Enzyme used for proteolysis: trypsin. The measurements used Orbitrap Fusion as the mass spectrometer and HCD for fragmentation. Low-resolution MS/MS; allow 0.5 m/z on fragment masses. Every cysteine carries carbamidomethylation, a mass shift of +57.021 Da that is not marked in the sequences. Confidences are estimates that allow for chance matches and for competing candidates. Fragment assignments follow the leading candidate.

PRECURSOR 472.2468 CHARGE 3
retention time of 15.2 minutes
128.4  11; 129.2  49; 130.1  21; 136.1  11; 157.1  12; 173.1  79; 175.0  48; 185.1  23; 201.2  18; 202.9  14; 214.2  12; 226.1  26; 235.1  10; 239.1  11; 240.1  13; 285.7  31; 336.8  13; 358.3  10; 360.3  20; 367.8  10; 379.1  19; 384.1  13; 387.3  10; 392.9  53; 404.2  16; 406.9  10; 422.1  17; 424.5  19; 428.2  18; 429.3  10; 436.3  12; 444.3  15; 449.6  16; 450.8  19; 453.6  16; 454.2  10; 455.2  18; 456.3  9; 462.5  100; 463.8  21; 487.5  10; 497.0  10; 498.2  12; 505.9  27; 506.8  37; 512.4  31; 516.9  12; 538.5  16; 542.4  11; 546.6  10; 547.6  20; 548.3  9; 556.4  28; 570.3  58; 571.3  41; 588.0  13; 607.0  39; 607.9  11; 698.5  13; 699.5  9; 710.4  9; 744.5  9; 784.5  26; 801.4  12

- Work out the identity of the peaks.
  - 360.3: y3 +GQR
- 570.3: y5 +PL
- 285.7: y5++
- 698.5: y6 +K
- 462.5: y8++ +PQ
- 505.9: y9++ +S
- 556.4: y10++ +T
- 607.0: y11++ +T
- 202.9: b2 +DS
- 157.1: y1-H2O
- 185.1: b2-H2O
- 175.0: y1 or a2

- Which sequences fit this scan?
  {"DSTTSPQKPLGQR": "confident"}

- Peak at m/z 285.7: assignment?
  That's y5++ at m/z 285.7, in other words the last 5 residues (PLGQR), charge 2+.

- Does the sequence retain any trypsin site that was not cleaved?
  It has none.

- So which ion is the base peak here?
  That peak, m/z 462.5, is y8++: the last 8 residues (PQKPLGQR), charge 2+.

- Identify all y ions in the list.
  y3, y5, y6, y8, y9, y10 and y11.